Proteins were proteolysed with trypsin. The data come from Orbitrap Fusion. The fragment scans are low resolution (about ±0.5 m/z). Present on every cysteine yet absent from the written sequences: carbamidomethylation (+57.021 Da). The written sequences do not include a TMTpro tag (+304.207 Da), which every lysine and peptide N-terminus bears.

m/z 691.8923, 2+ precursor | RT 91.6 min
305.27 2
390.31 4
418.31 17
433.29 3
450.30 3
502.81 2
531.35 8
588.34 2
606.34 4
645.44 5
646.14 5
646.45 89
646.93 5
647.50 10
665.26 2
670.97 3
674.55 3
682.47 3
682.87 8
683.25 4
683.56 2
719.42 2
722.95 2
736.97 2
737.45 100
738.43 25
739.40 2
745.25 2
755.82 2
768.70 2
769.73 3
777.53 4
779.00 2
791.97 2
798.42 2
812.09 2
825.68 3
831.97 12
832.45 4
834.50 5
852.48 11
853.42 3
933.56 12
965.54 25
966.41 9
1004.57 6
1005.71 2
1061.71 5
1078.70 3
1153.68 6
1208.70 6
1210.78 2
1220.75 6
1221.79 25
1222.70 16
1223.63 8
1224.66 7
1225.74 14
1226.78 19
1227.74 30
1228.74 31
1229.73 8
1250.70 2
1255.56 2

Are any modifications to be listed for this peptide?
Nope.

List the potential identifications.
{"LIDMGVAGFR": 0.99}

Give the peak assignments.
450.30 is y4 | 606.34 is y6 | 737.45 is y7 | 852.48 is y8 | 965.54 is y9 | 418.31 is b1 | 531.35 is b2 | 646.45 is b3 | 777.53 is b4 | 933.56 is b6 | 1004.57 is b7 | 1061.71 is b8 | 1208.70 is b9 | 305.27 is y2-17 | 433.29 is y4-17 | 588.34 is y6-18 | 390.31 is a1 | 682.87 is prec-18^2 | 738.43 is y7 iso1 | 853.42 is y8 iso1 | 966.41 is y9 iso1 | 1005.71 is b7 iso1

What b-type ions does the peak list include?
b1, b2, b3, b4, b6, b7, b8 and b9.

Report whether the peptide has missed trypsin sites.
The peptide contains none.

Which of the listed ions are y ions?
y4, y6, y7, y8 and y9.

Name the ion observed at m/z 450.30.
That peak, m/z 450.30, is y4: the last 4 residues (AGFR), charge 1+.